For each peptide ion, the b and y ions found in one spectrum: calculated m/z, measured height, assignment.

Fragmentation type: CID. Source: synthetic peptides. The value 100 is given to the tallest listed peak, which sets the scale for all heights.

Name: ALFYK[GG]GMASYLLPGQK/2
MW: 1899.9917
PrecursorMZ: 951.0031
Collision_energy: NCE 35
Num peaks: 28
332.197 7 b(3)
429.246 100 y(4)
495.260 2 b(4)
542.330 18 y(5)
554.297 3 y(10)²⁺
623.800 1 b(10)²⁺
655.414 9 y(6)
680.342 1 b(11)²⁺
703.877 9 y(12)²⁺
737.398 23 b(5)
785.408 14 y(13)²⁺
794.420 4 b(6)
818.477 12 y(7)
858.943 11 y(14)²⁺
877.950 1 b(15)²⁺
905.509 24 y(8)
915.485 3 y(15)²⁺
925.460 11 b(7)
976.546 18 y(9)
996.497 13 b(8)
1083.529 6 b(9)
1107.587 9 y(10)
1164.608 65 y(11)
1246.593 6 b(10)
1359.677 16 b(11)
1406.746 9 y(12)
1472.761 64 b(12)
1569.813 3 y(13)

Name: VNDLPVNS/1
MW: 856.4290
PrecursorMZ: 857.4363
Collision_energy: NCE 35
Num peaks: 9
329.146 3 b(3)
416.214 100 y(4)
442.230 4 b(4)
529.298 6 y(5)
539.282 4 b(5)
638.351 17 b(6)
644.325 3 y(6)
752.394 29 b(7)
758.368 2 y(7)

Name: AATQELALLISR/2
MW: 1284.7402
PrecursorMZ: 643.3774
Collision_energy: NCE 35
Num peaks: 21
244.129 5 b(3)
262.151 56 y(2)
372.188 3 b(4)
375.235 96 y(3)
488.319 100 y(4)
501.230 20 b(5)
521.816 12 y(9)²⁺
572.340 69 y(10)²⁺
601.403 69 y(5)
607.859 1 y(11)²⁺
614.314 33 b(6)
672.440 77 y(6)
685.352 31 b(7)
785.524 58 y(7)
798.436 58 b(8)
911.520 80 b(9)
914.567 45 y(8)
1024.604 60 b(10)
1042.625 10 y(9)
1111.636 13 b(11)
1143.673 4 y(10)

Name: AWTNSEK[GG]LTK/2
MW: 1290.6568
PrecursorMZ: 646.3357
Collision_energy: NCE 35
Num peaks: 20
248.160 11 y(2)
258.124 38 b(2)
359.171 12 b(3)
361.245 15 y(3)
410.232 2 y(6)²⁺
467.254 3 y(7)²⁺
473.214 3 b(4)
517.777 55 y(8)²⁺
560.246 6 b(5)
573.283 4 b(9)²⁺
603.382 21 y(4)
610.817 18 y(9)²⁺
689.289 5 b(6)
732.425 18 y(5)
819.457 34 y(6)
931.427 10 b(7)
933.500 48 y(7)
1034.548 100 y(8)
1044.511 15 b(8)
1145.559 19 b(9)

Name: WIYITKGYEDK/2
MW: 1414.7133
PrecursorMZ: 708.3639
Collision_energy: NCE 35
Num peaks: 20
262.140 10 y(2)
300.171 21 b(2)
391.182 2 y(3)
463.234 24 b(3)
554.246 3 y(4)
558.782 72 y(9)²⁺
576.318 5 b(4)
611.267 29 y(5)
615.324 11 y(10)²⁺
677.366 6 b(5)
739.362 12 y(6)
805.461 3 b(6)
840.410 47 y(7)
862.482 2 b(7)
953.494 32 y(8)
1025.546 4 b(8)
1116.557 100 y(9)
1154.588 16 b(9)
1229.641 3 y(10)
1269.615 10 b(10)

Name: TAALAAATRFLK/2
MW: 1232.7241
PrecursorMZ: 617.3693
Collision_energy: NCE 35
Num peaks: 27
244.129 27 b(3)
260.197 6 y(2)
357.213 11 b(4)
368.229 4 y(6)²⁺
403.748 3 y(7)²⁺
407.265 10 y(3)
414.240 13 b(9)²⁺
428.250 11 b(5)
439.266 11 y(8)²⁺
487.775 7 b(10)²⁺
495.808 35 y(9)²⁺
499.287 9 b(6)
531.327 44 y(10)²⁺
544.317 7 b(11)²⁺
563.366 15 y(4)
566.846 15 y(11)²⁺
570.325 6 b(7)
664.414 35 y(5)
671.372 4 b(8)
735.451 62 y(6)
806.488 100 y(7)
827.473 24 b(9)
877.525 84 y(8)
974.542 30 b(10)
990.609 15 y(9)
1061.647 9 y(10)
1087.626 51 b(11)

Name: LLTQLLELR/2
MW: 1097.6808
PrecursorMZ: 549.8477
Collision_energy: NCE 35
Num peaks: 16
175.119 6 y(1)
227.175 22 b(2)
288.203 25 y(2)
328.223 8 b(3)
417.246 53 y(3)
436.764 69 y(7)²⁺
456.282 14 b(4)
493.306 8 y(8)²⁺
530.330 56 y(4)
569.366 25 b(5)
643.414 36 y(5)
682.450 36 b(6)
771.472 28 y(6)
811.492 14 b(7)
872.520 100 y(7)
924.576 11 b(8)